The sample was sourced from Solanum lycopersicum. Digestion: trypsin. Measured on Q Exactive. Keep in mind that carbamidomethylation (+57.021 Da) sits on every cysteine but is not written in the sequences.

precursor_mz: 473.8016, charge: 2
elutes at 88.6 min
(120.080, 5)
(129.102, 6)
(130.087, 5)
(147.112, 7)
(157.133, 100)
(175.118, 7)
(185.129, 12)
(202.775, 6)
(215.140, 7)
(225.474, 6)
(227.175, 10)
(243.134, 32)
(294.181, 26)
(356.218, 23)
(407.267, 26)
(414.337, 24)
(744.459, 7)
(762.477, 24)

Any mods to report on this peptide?
No, none.

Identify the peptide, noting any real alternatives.
#1 AIELILFK [very high]

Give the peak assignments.
a2 at 157.13, internal IE at 243.13, y2 at 294.18, y3 at 407.27, y6 at 762.48, internal IEL at 356.22, b2 at 185.13, internal LI at 227.18, y1 at 147.11, internal IE-CO at 215.14, y1-H2O at 129.10, y1-NH3 at 130.09, imm F at 120.08